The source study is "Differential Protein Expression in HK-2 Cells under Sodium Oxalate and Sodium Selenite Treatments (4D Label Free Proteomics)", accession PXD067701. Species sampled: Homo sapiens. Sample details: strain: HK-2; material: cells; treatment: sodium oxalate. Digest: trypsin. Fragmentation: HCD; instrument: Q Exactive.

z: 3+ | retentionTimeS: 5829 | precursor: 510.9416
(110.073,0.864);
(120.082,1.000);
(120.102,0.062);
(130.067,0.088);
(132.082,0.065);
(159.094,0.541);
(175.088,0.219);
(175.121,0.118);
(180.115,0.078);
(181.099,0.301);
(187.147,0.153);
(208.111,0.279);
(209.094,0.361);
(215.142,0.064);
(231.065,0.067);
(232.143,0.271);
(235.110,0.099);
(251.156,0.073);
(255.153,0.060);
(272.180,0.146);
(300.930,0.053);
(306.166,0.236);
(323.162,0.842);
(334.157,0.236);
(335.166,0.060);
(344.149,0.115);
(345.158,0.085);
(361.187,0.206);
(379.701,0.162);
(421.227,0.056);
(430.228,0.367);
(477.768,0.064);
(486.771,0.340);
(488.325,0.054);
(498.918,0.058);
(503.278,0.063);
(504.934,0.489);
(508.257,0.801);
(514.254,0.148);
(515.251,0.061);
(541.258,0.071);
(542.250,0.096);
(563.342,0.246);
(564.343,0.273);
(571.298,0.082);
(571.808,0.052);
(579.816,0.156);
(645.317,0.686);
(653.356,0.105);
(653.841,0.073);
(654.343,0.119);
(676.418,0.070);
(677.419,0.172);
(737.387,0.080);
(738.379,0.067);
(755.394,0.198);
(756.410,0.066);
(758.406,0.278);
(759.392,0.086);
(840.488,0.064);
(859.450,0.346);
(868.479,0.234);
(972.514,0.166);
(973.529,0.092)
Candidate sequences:
  QPFWLTLHFEGR, probability 0.99
Modifications: none
Formula: C74H103N19O17
Explained intensity: 76%
Cleavages seen: 9 of 11
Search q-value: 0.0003
Neutral mass: 1529.803 Da
Cleavage: one end was not made by the enzyme
Marked peaks: imm. F at 120.08 | imm. H at 110.07 | y(5)^2 at 323.16 | y(4) at 508.26 | y(5) at 645.32 | imm. W at 159.09 | p-H2O^3 at 504.93 | y(7)^2 at 430.23 | b(2)-NH3 at 209.09 | y(7) at 859.45 | y(8)^2 at 486.77 | y(3)^2 at 181.10 | b(2)-H2O at 208.11 | y(6) at 758.41 | y(2) at 232.14 | internal-FW at 334.16 | internal-FW-CO at 306.17 | b(7)-H2O at 868.48 | y(3) at 361.19 | b(6)-H2O at 755.39 | y(6)^2 at 379.70 | y(9)^2 at 579.82 | internal-LT-CO at 187.15 | b(5)-H2O at 654.34 | y(1) at 175.12 | b(4)-NH3 at 542.25 | y(9)-NH3^2 at 571.30 | b(4)-H2O at 541.26 | y(8)-H2O^2 at 477.77 | internal-LT at 215.14 | b(8)-H2O^2 at 503.28 | y(7)-H2O^2 at 421.23